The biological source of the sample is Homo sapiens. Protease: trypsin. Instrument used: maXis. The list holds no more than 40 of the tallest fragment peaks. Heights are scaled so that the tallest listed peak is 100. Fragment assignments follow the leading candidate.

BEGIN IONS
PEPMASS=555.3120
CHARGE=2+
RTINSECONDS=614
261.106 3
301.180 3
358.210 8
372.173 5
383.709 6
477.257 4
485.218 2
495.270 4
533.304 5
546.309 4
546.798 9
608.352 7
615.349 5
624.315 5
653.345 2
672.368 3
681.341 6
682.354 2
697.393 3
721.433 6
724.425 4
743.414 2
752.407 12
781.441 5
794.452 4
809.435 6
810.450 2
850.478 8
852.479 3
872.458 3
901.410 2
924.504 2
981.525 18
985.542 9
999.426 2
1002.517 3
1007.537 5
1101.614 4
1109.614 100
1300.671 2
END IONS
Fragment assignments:
- y4, 495.27
- y5, 608.35
- y6, 721.43
- y7, 850.48
- y8, 981.53
- b5, 615.35
- b6, 809.44
- y4-H2O, 477.26
- a6, 781.44
- p-H2O(2+), 546.31
- p-NH3(2+), 546.80
- p, 1109.61
Matches: {"KMEILH[+57.0215]PGK": 0.30, "KMEILHPGK[+57.0215]": 0.20}